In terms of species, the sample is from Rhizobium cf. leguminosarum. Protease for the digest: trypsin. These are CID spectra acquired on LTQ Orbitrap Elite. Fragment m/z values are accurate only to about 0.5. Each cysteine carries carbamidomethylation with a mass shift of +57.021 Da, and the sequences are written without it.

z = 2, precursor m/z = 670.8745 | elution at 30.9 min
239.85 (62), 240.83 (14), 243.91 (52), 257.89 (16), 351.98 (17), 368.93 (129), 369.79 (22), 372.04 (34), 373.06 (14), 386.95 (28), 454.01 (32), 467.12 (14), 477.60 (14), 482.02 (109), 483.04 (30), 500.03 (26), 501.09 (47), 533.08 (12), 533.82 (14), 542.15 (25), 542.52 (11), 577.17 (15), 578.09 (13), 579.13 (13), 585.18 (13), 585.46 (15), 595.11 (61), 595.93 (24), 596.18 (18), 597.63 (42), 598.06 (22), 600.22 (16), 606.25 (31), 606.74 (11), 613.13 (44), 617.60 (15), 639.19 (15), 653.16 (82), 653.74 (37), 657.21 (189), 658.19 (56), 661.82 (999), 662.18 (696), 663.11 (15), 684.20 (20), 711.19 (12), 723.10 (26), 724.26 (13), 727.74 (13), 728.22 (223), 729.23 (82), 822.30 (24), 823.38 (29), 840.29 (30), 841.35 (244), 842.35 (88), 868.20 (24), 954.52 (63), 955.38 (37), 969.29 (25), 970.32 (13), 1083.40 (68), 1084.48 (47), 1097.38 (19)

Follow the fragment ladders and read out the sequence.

The neutral mass calculated from the precursor m/z 670.8745 and charge 2+ is 1339.734 Da.

y series (read from the C-terminus; start 19.018, water plus a proton):
y2 243.91: +224.89 = a gap that may be K/Q + P (this step gives no order)
y3 372.04: +128.13 = K/Q
y4 501.09: +129.05 = E
y5 600.22: +99.13 = V
y6 657.21: +56.99 = G
y7 728.22: +71.01 = A
y8 841.35: +113.13 = L/I
y9 954.52: +113.17 = L/I
y10 1083.40: +128.88 = E
Delta (MH+ - last y): 257.34 = a gap that may be A + W, or C(+57.02) + P, or E + K/Q, or R + T (this step gives no order)

b series, N-terminal end first, starting from the mass of a proton (1.007):
b(n) 386.95: +385.94 = an unresolved gap
b(n) 500.03: +113.08 = L/I
b(n) 613.13: +113.10 = L/I
b(n) 684.20: +71.07 = A
b(n) 840.29: +156.09 = a gap that may be R, or G + V (this step gives no order)
b(n) 969.29: +129.00 = E
b(n) 1097.38: +128.09 = K/Q
Delta (MH+ - H2O - last b): 225.35 = a gap that may be K/Q + P (this step gives no order)

From these steps alone: [257.34]ELLAGVE(K/Q)[224.89]. Read L as L or I.

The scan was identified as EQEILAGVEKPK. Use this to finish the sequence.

EQ weighs 257.101, for the gap of 257.34.
PK weighs 225.148, for the gap of 224.89.
Calculated mass 1339.735 Da; observed 1339.734 Da.

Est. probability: 99%
Labelled peaks: 239.85 [b(2)-H2O], 243.91 [y(2)], 368.93 [b(3)-H2O], 369.79 [b(3)-H2O+i], 372.04 [y(3)], 386.95 [b(3)], 482.02 [b(4)-H2O], 500.03 [b(4)], 501.09 [y(4)], 542.15 [y(10)^2], 595.11 [b(5)-H2O], 595.93 [b(5)-H2O+i], 600.22 [y(5)], 606.25 [y(11)^2], 613.13 [b(5)], 657.21 [y(6)], 658.19 [y(6)+i], 661.82 [precursor-H2O^2], 684.20 [b(6)], 723.10 [b(7)-H2O], 724.26 [b(7)-H2O+i], 728.22 [y(7)], 729.23 [y(7)+i], 822.30 [b(8)-H2O], 823.38 [y(8)-H2O], 840.29 [b(8)], 841.35 [y(8)], 842.35 [y(8)+i], 954.52 [y(9)], 955.38 [y(9)+i], 969.29 [b(9)], 970.32 [b(9)+i], 1083.40 [y(10)], 1084.48 [y(10)+i], 1097.38 [b(10)]